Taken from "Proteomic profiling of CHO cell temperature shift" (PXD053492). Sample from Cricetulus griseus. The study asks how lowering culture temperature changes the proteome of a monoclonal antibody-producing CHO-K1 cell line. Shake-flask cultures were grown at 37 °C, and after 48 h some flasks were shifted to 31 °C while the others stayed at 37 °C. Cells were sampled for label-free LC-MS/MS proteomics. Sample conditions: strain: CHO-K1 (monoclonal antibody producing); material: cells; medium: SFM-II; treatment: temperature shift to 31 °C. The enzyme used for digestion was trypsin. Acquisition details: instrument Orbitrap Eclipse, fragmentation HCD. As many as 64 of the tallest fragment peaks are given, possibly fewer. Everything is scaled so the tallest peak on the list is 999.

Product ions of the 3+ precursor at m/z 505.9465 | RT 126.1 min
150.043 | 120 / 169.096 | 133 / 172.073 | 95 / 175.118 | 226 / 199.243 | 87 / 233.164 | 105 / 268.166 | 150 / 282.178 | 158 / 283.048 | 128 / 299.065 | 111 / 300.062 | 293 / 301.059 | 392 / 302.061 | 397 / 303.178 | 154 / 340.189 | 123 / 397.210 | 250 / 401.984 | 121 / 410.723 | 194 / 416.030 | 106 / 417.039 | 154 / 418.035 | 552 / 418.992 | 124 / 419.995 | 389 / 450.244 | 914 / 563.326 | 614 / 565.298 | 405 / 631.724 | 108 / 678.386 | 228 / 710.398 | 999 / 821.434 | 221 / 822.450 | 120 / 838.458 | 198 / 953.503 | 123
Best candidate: GPLEPALQFLFQR
P(correct): 0.99
Modifications: none
Formula: C72H110N18O18
Theoretical neutral mass: 1514.8245 Da
Precursor error: -4.5 ppm
Backbone bonds with an ion: 9 of 12
Species: Cricetulus griseus
Neutral mass: 1514.818 Da
Peak labels:
y_5: 710.398
y_3: 450.244
y_4: 563.326
b_6: 565.298
b_4: 397.210
b_7: 678.386
y_1: 175.118
y_6-NH3: 821.434
y_6: 838.458
y_2: 303.178
b_3: 268.166
internal-PA: 169.096
b_9: 953.503
internal-PLE: 340.189